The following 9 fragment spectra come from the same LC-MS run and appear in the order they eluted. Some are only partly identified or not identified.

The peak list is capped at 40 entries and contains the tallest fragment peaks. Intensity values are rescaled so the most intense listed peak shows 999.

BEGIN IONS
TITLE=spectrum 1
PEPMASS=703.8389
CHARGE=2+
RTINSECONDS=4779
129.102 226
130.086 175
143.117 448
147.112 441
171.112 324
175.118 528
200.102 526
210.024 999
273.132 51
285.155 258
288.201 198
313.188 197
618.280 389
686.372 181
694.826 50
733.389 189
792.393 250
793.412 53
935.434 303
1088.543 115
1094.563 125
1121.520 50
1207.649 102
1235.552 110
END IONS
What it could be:
* AVNWSDDRDSIK at M+1 90%
Theoretical neutral mass: 1404.6634 Da
Protein: OLD protein-like TOPRIM domain-containing protein (PP_3680, Q88GP0)
Order not shown by the fragments: A1-V2, S5-D6, D7-I11
Peak annotations: y1 (147.112); y6 (733.389); y8 (935.434); y9 (1121.520); y10 (1235.552); y10²⁺ (618.280); b2 (171.112); b3 (285.155); y1-H2O (129.102); y1-NH3 (130.086); a2 (143.117); prec-NH3²⁺ (694.826)

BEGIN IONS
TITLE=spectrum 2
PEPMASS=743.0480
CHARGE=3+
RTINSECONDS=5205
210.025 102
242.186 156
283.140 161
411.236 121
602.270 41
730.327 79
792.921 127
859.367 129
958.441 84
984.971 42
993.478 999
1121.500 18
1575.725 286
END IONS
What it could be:
* LKPGQKPQQTYVEQC(+57.02)LN(-17.03)GR 35%
Peak annotations: y5 (602.270); y6 (730.327); y7 (859.367); y8 (958.441); y9 (1121.500); y13 (1575.725); y17²⁺ (993.478); b2 (242.186); y17-NH3²⁺ (984.971); internal PGQ (283.140); internal KPGQ (411.236)

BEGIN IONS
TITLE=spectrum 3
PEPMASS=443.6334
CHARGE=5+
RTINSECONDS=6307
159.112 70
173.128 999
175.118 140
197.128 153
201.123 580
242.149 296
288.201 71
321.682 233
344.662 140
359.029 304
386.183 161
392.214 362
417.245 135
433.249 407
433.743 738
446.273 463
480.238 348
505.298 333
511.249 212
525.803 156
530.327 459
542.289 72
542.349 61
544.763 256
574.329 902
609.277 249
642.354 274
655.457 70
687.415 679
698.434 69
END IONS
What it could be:
* C(+57.02)KRQDLTGEEIQLHLSTGK at M+1 80%
* C(+57.02)KRQDLASEEIQLHLSTGK at M+1 10%
Peak annotations under the best match: y4 (392.214); y5 (505.298); y6 (642.354); y6²⁺ (321.682); b5²⁺ (344.662); b8²⁺ (480.238); b9²⁺ (544.763); b10²⁺ (609.277); y8-H2O²⁺ (433.249); y8-NH3²⁺ (433.743); a3 (417.245)

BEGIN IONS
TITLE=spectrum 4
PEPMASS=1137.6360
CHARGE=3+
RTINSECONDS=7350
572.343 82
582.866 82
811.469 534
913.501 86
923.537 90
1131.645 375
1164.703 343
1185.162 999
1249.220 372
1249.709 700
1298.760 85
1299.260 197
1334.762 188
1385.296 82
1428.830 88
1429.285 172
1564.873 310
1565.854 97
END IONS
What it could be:
* LAEQLSTAVKPLAN(+0.98)QPAIAEEAPKKPAAPTQVK 35%
* LAEQLSTAVKPLANQ(+0.98)PAIAEEAPKKPAAPTQVK 15%
* LAEQLSTAVKPLANQPAIAEEAPKKPAAPTQVK at M+1 5%
Peak annotations under the best match: y5 (572.343); y8 (811.469); y11 (1164.703); y11²⁺ (582.866); y15 (1564.873); y18²⁺ (923.537); y24²⁺ (1249.709); y25²⁺ (1299.260); y26²⁺ (1334.762); y27²⁺ (1385.296); b9 (913.501); b15 (1565.854); prec-H2O³⁺ (1131.645)

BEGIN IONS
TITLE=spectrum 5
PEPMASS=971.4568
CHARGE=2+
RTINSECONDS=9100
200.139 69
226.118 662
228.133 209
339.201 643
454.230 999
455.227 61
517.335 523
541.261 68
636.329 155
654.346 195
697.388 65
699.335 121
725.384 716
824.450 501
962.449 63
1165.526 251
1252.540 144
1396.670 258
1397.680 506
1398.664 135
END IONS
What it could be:
* NLGFEKSPEDFVDMQGK at M+1 60%
Peak annotations: y10 (1165.526); y11 (1252.540); b2 (228.133); a2 (200.139); prec-NH3²⁺ (962.449)

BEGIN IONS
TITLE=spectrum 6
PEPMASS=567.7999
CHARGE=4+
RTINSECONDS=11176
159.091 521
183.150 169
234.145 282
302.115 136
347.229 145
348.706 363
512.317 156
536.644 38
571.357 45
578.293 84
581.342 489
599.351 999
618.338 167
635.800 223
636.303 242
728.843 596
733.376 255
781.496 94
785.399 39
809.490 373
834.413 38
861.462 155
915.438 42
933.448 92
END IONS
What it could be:
* LRELSPLWDMYKDGVDISK at M+3 90%
* LRELSPLWDM(+15.99)FKDGVDISK at M+3 10%
Theoretical neutral mass: 2264.1511 Da
Protein: Cysteine desulfurase IscS (iscS, Q88PK8)
Order not shown by the fragments: L1-L4, M10-Y11, G14-D16, S18-K19
Peak annotations under the best match: y2 (234.145); y3 (347.229); y6 (618.338); y7 (733.376); y8 (861.462); y10²⁺ (578.293); y11²⁺ (635.800); y12²⁺ (728.843); y13²⁺ (785.399); b4 (512.317); b5 (599.351); b6²⁺ (348.706); b7 (809.490); b5-H2O (581.342); a5 (571.357); a7 (781.496); internal WD (302.115); immonium W (159.091); y11²⁺ M+1 (636.303)

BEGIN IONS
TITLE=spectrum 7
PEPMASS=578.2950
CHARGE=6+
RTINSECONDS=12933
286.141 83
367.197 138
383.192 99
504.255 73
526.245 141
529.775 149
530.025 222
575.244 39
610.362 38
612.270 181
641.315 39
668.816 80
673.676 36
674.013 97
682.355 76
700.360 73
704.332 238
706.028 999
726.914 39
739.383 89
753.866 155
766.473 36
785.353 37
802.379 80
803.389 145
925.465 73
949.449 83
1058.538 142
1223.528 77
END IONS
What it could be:
* VGESAMLNFIGEVPAVDKVVAIGDC(+57.02)HLHHYGK at M+2 90%
Theoretical neutral mass: 3461.7224 Da
Protein: N5-carboxyaminoimidazole ribonucleotide synthase (purK, Q88C48)
Order not shown by the fragments: V1-E3, S4-M6, L7-N8, I10-V13, A15-K18, G23-D24, C25-L27, Y30-K32
Peak annotations: y3 (367.197); y4 (504.255); y5 (641.315); y8²⁺ (526.245); y10 (1223.528); y10²⁺ (612.270); y11²⁺ (668.816); y12²⁺ (704.332); y13²⁺ (753.866); y14²⁺ (803.389); y18³⁺ (673.676); y19²⁺ (1058.538); y19³⁺ (706.028); b3 (286.141); b6 (575.244); b8 (802.379); b9 (949.449); b8-NH3 (785.353); internal GEVP (383.192); y18³⁺ M+1 (674.013)

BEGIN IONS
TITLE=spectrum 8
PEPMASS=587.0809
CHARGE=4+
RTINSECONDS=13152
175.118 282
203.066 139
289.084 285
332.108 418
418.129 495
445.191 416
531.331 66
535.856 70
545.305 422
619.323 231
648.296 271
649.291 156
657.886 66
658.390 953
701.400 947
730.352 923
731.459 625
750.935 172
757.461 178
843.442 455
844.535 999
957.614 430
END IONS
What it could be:
* KVMDAGQLVSDELIISLVKER at M+2 90%
Theoretical neutral mass: 2342.2879 Da
Protein: Adenylate kinase (adk, P0A136)
Order not shown by the fragments: K1-Q7, D11-E12, I15-L17, V18-E20
Peak annotations: y1 (175.118); y4 (531.331); y7 (844.535); y8 (957.614); y9²⁺ (535.856); y11²⁺ (657.886); y12²⁺ (701.400); y13²⁺ (750.935); b7 (730.352); b8 (843.442); internal SD (203.066); internal SDE (332.108); internal SDEL (445.191); y11²⁺ M+1 (658.390)

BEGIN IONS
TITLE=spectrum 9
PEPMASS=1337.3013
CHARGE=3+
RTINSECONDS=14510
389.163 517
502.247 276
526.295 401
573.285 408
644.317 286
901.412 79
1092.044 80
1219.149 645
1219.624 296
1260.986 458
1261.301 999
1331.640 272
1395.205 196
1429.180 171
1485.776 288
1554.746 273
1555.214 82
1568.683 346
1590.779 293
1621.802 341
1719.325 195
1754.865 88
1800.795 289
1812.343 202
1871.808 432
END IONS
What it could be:
* MAWLAAGEAPGKVEKVDAAELATMDEMELFYDHLEK at M+1 90%
Theoretical neutral mass: 4007.8995 Da
Protein: tRNA (cytidine/uridine-2'-O-)-methyltransferase TrmJ (trmJ, Q88PL1)
Order not shown by the fragments: M1-W3, G7-A9, P10-L21, T23-M24, D25-D32, H33-K36
Peak annotations: y4 (526.295); y12 (1568.683); y14 (1800.795); y15 (1871.808); y27²⁺ (1554.746); b3 (389.163); b4 (502.247); b5 (573.285); b6 (644.317); b9 (901.412)

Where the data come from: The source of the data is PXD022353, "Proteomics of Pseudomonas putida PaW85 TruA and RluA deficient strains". Organism: Pseudomonas putida KT2440. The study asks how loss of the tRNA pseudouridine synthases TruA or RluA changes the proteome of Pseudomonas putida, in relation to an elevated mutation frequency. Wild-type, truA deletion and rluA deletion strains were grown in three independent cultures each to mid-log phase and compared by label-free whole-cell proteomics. Experimental condition: strain: PaW85 (KT2440 isogenic); material: whole cells; genotype: truA deletion; medium: M9 glucose + casamino acids; time: mid-log phase. The proteins were cleaved with trypsin. Acquisition was done on LTQ Orbitrap XL.